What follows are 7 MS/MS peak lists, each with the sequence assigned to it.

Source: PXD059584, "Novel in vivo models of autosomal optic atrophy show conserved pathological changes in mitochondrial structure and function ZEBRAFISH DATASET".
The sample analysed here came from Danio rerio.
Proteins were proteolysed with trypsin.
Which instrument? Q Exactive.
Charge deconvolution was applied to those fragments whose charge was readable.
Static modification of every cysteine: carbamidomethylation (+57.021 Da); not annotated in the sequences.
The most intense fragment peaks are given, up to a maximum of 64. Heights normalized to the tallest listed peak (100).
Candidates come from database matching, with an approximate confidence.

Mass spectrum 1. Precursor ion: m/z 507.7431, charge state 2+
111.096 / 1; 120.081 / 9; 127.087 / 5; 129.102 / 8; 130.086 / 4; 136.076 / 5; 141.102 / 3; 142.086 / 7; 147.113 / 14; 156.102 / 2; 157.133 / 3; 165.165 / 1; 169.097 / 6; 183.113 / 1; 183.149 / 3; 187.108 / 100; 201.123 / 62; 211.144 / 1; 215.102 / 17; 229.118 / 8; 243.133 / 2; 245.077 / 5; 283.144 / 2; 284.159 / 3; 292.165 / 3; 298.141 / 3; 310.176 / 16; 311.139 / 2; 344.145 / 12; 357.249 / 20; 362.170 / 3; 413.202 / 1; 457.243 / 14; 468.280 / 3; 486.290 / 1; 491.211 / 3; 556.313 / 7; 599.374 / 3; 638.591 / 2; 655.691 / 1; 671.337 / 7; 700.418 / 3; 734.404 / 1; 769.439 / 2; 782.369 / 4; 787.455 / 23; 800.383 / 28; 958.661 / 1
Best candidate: DVEDVFYK
Match confidence: 0.99
Elemental formula: C47H67N9O16 | Order taken from the database: D1-V2
Ion assignments: 147.11 (y1 +K); 310.18 (y2 +Y); 457.24 (y3 +F); 556.31 (y4 +V); 671.34 (y5 +D); 800.38 (y6 +E); 215.10 (b2 +DV); 344.15 (b3 +E); 129.10 (y1-H2O); 130.09 (y1-NH3); 292.17 (y2-H2O); 782.37 (y6-H2O); 187.11 (a2); 201.12 (internal VE-CO); 229.12 (internal VE); 245.08 (internal ED); 283.14 (internal FY-CO); 311.14 (internal FY); 362.17 (internal DVF); 491.21 (internal EDVF); 120.08 (imm F); 136.08 (imm Y)

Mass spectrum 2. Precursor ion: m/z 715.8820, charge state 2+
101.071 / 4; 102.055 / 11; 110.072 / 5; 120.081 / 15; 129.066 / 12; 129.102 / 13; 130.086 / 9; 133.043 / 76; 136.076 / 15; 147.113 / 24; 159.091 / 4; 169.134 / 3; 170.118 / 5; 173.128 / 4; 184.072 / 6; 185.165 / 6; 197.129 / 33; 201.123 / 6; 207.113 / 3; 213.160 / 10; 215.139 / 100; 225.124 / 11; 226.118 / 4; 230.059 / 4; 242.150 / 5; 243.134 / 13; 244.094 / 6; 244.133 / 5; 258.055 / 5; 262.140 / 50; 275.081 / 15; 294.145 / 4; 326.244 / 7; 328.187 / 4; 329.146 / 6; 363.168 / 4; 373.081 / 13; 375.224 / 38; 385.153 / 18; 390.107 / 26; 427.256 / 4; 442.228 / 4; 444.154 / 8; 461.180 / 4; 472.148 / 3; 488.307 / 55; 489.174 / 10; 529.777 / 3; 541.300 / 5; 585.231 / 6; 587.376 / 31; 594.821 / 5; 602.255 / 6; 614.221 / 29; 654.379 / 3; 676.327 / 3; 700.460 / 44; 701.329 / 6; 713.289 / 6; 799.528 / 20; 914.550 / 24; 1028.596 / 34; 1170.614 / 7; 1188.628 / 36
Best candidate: EICNDVLVLLDK
Match confidence: 0.99
Elemental formula: C62H107N15O21S | Order taken from the database: E1-I2
Ion assignments: 147.11 (y1 +K); 262.14 (y2 +D); 375.22 (y3 +L); 488.31 (y4 +L); 587.38 (y5 +V); 700.46 (y6 +L); 799.53 (y7 +V); 914.55 (y8 +D); 1028.60 (y9 +N); 1188.63 (y10 +C); 594.82 (y10 2+); 243.13 (b2 +EI); 129.10 (y1-H2O); 130.09 (y1-NH3); 1170.61 (y10-H2O); 225.12 (b2-H2O); 385.15 (b3-H2O); 614.22 (b5-H2O); 713.29 (b6-H2O); 102.06 (a1); 215.14 (a2); 185.17 (internal VL-CO); 213.16 (internal VL); 275.08 (internal CN); 326.24 (internal LVL); 328.19 (internal DVL); 329.15 (internal NDV); 390.11 (internal CND); 427.26 (internal DVLV); 442.23 (internal NDVL); 489.17 (internal CNDV); 133.04 (imm C(cam))

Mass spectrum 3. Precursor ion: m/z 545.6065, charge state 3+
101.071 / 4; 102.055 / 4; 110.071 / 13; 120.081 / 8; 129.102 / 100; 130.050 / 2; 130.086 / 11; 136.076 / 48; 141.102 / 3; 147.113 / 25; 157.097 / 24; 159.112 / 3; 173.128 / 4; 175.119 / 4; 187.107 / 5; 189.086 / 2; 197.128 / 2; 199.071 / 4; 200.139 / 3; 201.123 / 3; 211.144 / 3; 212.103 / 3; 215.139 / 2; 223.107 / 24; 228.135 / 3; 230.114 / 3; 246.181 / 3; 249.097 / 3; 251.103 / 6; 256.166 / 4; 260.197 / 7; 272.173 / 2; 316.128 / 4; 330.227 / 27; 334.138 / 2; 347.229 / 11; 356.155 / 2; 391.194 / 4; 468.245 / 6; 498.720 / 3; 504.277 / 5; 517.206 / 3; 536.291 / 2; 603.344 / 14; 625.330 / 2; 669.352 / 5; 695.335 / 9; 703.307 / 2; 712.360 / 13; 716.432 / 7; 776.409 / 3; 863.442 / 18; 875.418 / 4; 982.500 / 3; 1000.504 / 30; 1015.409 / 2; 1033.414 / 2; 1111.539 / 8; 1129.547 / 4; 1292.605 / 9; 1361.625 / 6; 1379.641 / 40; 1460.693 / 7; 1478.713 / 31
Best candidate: GVVSYEHSDQSVSLK
Match confidence: 0.99
Elemental formula: C70H111N19O26 | Order taken from the database: G1-V2, D9-V12
Ion assignments: 147.11 (y1 +K); 260.20 (y2 +L); 347.23 (y3 +S); 776.41 (y7); 863.44 (y8 +S); 1000.50 (y9 +H); 1129.55 (y10 +E); 1292.61 (y11 +Y); 1379.64 (y12 +S); 1478.71 (y13 +V); 157.10 (b2 +GV); 256.17 (b3 +V); 130.09 (y1-NH3); 215.14 (y4-NH3 2+); 982.50 (y9-H2O); 1111.54 (y10-H2O); 1361.63 (y12-H2O); 1460.69 (y13-H2O); 129.10 (a2); 159.11 (internal VS-CO); 173.13 (internal SL-CO); 187.11 (internal VS); 201.12 (internal SL); 223.11 (internal SY-CO); 251.10 (internal SY); 517.21 (internal SYEH); 101.07 (imm Q); 102.06 (imm E); 110.07 (imm H); 136.08 (imm Y)

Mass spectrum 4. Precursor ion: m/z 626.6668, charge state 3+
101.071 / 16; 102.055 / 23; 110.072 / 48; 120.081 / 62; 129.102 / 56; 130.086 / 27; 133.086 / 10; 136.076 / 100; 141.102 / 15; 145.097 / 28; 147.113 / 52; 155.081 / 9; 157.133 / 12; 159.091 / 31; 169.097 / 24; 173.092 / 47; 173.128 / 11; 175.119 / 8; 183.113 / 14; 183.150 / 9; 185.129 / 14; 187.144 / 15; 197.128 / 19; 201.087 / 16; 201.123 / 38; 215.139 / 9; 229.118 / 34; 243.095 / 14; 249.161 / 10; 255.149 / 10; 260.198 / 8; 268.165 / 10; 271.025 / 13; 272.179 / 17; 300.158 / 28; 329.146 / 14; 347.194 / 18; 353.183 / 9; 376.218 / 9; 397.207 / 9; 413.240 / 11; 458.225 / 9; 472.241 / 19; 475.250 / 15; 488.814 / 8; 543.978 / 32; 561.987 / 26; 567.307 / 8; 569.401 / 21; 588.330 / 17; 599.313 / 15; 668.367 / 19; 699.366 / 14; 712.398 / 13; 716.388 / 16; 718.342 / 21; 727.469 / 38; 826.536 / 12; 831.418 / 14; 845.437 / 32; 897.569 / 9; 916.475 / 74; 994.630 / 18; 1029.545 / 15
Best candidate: TAVEAITYIAEQLQAEK
Match confidence: 0.99
Elemental formula: C83H136N20O29 | Order taken from the database: T1-A2, V3-A5, I6-Y8, A15-E16
Ion assignments: 147.11 (y1 +K); 347.19 (y3 +AE); 475.25 (y4 +Q); 588.33 (y5 +L); 716.39 (y6 +Q); 845.44 (y7 +E); 916.48 (y8 +A); 1029.55 (y9 +I); 173.09 (b2 +TA); 472.24 (b5 +VEA); 129.10 (y1-H2O); 130.09 (y1-NH3); 458.23 (y4-NH3); 699.37 (y6-NH3); 155.08 (b2-H2O); 567.31 (b6-H2O); 668.37 (b7-H2O); 831.42 (b8-H2O); 145.10 (a2); 300.16 (internal AVE); 329.15 (internal AEQ); 413.24 (internal VEAI); 101.07 (imm Q); 102.06 (imm E); 136.08 (imm Y)

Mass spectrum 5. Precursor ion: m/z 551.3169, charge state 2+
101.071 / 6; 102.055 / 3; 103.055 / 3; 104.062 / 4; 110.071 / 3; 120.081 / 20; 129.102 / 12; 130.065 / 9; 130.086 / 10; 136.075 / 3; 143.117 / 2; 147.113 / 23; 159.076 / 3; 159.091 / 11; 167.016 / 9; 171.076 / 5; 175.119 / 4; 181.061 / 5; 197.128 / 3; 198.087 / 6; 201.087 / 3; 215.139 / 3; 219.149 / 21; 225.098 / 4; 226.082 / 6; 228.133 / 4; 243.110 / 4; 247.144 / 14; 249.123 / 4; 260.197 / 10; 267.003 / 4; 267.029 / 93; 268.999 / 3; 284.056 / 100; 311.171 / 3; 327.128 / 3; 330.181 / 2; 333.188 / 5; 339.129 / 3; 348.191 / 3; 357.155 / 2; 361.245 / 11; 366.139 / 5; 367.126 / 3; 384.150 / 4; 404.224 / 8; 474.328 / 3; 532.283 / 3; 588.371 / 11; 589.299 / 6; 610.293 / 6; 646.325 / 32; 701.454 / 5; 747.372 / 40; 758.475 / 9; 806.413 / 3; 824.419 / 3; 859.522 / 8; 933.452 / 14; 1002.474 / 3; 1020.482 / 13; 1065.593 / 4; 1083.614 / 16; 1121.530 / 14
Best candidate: QNTGLNITIK
Match confidence: 0.99
Elemental formula: C47H84N14O16 | Order taken from the database: Q1-N2
Ion assignments: 147.11 (y1 +K); 260.20 (y2 +I); 361.25 (y3 +T); 474.33 (y4 +I); 588.37 (y5 +N); 701.45 (y6 +L); 758.48 (y7 +G); 859.52 (y8 +T); 243.11 (b2 +QN); 129.10 (y1-H2O); 130.09 (y1-NH3); 225.10 (b2-H2O); 226.08 (b2-NH3); 327.13 (b3-NH3); 384.15 (b4-NH3); 610.29 (b6-H2O); 824.42 (b8-H2O); 101.07 (a1)

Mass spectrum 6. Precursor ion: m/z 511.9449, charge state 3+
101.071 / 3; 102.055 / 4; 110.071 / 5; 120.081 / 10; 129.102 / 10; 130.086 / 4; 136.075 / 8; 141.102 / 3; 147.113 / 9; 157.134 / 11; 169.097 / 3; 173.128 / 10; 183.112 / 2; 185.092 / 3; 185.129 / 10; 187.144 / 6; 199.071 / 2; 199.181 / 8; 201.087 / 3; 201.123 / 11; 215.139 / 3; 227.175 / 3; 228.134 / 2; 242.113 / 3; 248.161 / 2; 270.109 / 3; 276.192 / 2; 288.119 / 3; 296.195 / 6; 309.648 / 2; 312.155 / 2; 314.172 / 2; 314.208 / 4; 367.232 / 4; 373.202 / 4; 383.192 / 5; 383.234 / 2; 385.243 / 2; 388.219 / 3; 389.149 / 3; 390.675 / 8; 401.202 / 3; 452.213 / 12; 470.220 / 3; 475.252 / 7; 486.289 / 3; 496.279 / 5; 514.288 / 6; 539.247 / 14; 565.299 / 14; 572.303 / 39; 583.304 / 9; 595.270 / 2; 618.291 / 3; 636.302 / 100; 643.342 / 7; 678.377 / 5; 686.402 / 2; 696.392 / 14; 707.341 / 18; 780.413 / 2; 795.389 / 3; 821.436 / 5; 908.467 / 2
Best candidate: LAESLLSIAPSGM(ox)TK
Match confidence: 0.99
Elemental formula: C66H116N16O23S | Order taken from the database: L1-A2, L6-I8, G12-M13
Ion assignments: 147.11 (y1 +K); 248.16 (y2 +T); 452.21 (y4 +GM(ox)); 539.25 (y5 +S); 636.30 (y6 +P); 707.34 (y7 +A); 185.13 (b2 +LA); 314.17 (b3 +E); 401.20 (b4 +S); 514.29 (b5 +L); 129.10 (y1-H2O); 130.09 (y1-NH3); 388.22 (y4-CH4SO); 475.25 (y5-CH4SO); 572.30 (y6-CH4SO); 618.29 (y6-H2O); 309.65 (y6-H2O 2+); 643.34 (y7-CH4SO); 383.19 (b4-H2O); 496.28 (b5-H2O); 696.39 (b7-H2O); 157.13 (a2); 486.29 (a5); 141.10 (internal AP-CO); 169.10 (internal AP); 173.13 (internal SL-CO); 183.11 (internal SL-H2O); 185.09 (internal PS); 199.18 (internal LL-CO); 201.09 (internal AE); 201.12 (internal SL); 227.18 (internal LL); 242.11 (internal PSG); 270.11 (internal AES-H2O); 288.12 (internal AES); 296.20 (internal SLL-H2O); 314.21 (internal SLL); 385.24 (internal LSIA); 389.15 (internal PSGM(ox)); 102.06 (imm E)

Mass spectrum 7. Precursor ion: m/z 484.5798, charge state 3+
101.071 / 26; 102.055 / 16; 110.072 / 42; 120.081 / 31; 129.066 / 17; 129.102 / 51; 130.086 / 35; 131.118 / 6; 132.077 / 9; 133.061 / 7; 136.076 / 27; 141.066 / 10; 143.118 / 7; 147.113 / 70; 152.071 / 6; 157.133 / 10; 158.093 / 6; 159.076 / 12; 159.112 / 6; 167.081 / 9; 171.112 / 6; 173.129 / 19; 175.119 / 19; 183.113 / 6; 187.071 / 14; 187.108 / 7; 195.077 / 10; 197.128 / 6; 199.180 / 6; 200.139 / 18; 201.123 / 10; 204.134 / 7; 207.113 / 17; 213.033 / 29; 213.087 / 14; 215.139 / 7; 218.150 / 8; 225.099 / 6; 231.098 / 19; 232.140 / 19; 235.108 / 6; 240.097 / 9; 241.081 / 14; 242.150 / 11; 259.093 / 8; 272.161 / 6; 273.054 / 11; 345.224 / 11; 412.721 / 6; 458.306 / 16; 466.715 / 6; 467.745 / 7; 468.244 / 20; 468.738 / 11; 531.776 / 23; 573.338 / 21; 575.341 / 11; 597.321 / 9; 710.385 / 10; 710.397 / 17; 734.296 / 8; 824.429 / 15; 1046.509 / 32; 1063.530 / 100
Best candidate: EEIQQNHDLIGR
Match confidence: 0.99
Elemental formula: C60H98N20O22 | Order taken from the database: I3-Q5
Ion assignments: 175.12 (y1 +R); 232.14 (y2 +G); 345.22 (y3 +I); 458.31 (y4 +L); 573.34 (y5 +D); 710.40 (y6 +H); 824.43 (y7 +N); 412.72 (y7 2+); 597.32 (y10 2+ +IQQ); 259.09 (b2 +EE); 158.09 (y1-NH3); 467.75 (y8-H2O 2+); 468.24 (y8-NH3 2+); 1063.53 (y9-NH3); 531.78 (y9-H2O 2+); 241.08 (b2-H2O); 102.06 (a1); 231.10 (a2); 101.07 (imm Q); 110.07 (imm H)